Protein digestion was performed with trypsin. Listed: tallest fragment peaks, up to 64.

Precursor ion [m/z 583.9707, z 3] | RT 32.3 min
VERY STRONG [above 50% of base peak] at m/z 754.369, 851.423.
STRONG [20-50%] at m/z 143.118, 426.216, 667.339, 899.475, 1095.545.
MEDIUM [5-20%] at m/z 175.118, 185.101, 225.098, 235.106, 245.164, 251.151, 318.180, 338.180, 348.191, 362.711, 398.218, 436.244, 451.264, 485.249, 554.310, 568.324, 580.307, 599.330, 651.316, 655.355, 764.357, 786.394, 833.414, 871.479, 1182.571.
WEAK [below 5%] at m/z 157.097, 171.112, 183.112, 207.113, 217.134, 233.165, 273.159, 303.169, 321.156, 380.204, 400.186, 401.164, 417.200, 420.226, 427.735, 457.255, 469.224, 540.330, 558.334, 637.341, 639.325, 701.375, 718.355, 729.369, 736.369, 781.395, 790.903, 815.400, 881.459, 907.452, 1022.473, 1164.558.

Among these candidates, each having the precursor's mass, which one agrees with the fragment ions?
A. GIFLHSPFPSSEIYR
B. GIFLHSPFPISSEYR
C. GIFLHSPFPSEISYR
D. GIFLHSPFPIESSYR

The peptide is GIFLHSPFPSSEIYR (A).

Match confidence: 99%
Labelled peaks: a2 at 143.118, b2 at 171.112, y1 at 175.118, int. HS at 225.098, int. LH at 251.151, b3 at 318.180, y2-NH3 at 321.156, y2 at 338.180, int. FLH at 398.218, int. PSSE at 401.164, int. SSEI at 417.200, y7^2 at 426.216, y3 at 451.264, int. FLHS at 485.249, a5 at 540.330, b5 at 568.324, y4 at 580.307, b6-H2O at 637.341, y11-H2O^2 at 651.316, b6 at 655.355, y5 at 667.339, y6 at 754.369, y13-H2O^2 at 781.395, y7-H2O at 833.414, y7 at 851.423, a8 at 871.479, b8-H2O at 881.459, b8 at 899.475, y9 at 1095.545, y10-H2O at 1164.558, y10 at 1182.571